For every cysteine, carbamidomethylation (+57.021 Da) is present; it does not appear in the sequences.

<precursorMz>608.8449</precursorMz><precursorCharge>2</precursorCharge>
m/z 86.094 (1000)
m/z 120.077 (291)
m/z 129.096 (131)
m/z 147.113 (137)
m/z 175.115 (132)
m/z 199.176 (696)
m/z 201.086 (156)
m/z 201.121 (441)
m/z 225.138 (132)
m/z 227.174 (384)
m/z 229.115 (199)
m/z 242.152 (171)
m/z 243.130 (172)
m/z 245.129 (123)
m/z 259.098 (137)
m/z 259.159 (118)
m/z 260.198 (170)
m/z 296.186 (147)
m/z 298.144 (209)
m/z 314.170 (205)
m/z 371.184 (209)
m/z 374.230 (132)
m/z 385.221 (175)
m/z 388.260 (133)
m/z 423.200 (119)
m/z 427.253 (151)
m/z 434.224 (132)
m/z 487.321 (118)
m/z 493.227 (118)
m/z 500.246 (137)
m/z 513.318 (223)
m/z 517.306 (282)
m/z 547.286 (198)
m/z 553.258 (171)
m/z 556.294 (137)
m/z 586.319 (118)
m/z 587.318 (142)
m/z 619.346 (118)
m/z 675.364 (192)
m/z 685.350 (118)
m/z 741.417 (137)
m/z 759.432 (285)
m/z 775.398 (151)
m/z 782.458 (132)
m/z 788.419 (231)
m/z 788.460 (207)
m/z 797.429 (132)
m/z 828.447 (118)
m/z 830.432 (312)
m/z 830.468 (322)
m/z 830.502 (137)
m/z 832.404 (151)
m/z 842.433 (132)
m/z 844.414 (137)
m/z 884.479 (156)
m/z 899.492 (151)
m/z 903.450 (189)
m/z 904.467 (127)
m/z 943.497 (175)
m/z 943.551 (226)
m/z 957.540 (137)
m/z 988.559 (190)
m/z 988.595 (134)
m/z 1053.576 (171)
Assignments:
- 86.09: immonium L/I
- 147.11: y1+
- 201.12: a2+
- 229.12: b2+
- 260.20: y2+
- 385.22: b3+
- 500.25: b4+
- 844.41: b7+
- 988.56: y8+
Top candidate: DLRDGRMLIK
P(correct): 0.95
Lower-ranked matches: n/a
Modified residues: none
Molecular formula: C51H93N17O15S
Calculated monoisotopic mass: 1215.6758 Da
Mass error: -0.4 ppm
Intensity explained: 21%
Cleavages seen: 6 of 9
Neutral mass: 1215.675 Da
Residues the ladder does not order: D1-L2, G5-M7

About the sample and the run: The biological source of the sample is Homo sapiens. Peptides were produced with trypsin as the protease. MS/MS acquired on TripleTOF 5600.